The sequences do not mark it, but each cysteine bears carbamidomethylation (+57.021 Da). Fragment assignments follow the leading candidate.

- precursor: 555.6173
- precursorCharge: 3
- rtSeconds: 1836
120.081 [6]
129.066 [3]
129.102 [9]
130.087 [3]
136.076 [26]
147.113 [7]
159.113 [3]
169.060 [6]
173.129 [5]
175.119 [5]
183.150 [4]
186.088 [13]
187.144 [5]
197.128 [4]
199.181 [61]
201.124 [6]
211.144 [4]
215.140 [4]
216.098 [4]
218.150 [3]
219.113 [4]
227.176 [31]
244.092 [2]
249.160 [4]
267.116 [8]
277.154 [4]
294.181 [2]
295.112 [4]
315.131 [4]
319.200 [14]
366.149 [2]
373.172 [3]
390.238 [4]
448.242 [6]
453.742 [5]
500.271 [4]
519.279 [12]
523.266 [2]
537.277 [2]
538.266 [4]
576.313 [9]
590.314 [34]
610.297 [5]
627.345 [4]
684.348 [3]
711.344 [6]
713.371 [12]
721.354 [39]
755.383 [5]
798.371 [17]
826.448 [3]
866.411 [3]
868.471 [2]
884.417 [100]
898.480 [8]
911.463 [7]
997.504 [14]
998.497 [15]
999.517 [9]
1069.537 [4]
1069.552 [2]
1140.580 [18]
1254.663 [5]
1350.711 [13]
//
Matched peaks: y1 +R at 175.119; y6 at 576.313; y7 +H at 713.371; y8 +L at 826.448; y10 +DQ at 1069.537; y11 +A at 1140.580; y12++ +L at 627.345; y13 +P at 1350.711; b2 +GQ at 186.088; b3 +E at 315.131; b7 at 711.344; b2-NH3 at 169.060
Sequence: GQEPLADQLHSGISGR
ID confidence: 0.90
Other candidates: none
Chemical formula: C69H113N23O25
Theoretical neutral mass: 1663.8278 Da
Precursor error: +1.4 ppm
Intensity explained: 15%
Bonds covered: 10 of 15
Protein's organism: Homo sapiens
Precursor neutral mass: 1663.830 Da
Stretches of unproven order: G1-Q2, S11-G15

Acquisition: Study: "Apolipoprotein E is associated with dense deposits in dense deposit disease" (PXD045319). The sample was taken from Homo sapiens. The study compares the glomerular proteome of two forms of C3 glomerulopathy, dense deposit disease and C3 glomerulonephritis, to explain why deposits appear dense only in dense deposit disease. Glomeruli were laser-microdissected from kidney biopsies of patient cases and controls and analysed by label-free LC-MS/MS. Experimental condition: material: laser-microdissected glomeruli (FFPE kidney biopsy). The proteins underwent trypsin digestion.